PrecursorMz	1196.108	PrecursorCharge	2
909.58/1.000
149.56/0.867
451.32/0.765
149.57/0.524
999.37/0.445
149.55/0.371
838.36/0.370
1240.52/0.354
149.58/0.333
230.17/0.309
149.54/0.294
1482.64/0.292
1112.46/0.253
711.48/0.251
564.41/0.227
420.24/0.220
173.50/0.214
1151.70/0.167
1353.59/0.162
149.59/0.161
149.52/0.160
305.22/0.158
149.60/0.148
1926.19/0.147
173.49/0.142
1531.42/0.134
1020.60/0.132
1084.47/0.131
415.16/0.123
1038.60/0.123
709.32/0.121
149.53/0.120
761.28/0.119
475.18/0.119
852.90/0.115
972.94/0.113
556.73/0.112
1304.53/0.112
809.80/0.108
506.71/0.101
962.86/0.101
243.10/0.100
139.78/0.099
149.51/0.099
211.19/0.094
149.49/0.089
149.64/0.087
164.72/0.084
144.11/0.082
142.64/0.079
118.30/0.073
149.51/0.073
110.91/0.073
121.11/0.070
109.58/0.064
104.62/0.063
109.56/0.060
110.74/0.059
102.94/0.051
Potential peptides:
1) (tmtpro)-DC(cam)EEC(cam)IQ(deam)LEPTFIK(tmtpro), probability 0.30
2) anything else, probability 0.70
Measured neutral mass: 2390.201 Da
Peak labels: whole tag 305.22 | b1+ 420.24 | y1+ 451.32 | y2+ 564.41 | b3+ 709.32 | y3+ 711.48 | b4+ 838.36 | y5+ 909.58 | y6-H2O+ 1020.60 | y7+ 1151.70 | b7+ 1240.52 | b8+ 1353.59 | b9+ 1482.64

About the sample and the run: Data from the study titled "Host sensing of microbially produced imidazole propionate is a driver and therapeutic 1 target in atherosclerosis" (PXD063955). Derived from Mus musculus. Enzymatic digestion was performed using trypsin. MS/MS on Orbitrap Fusion, fragmentation by HCD.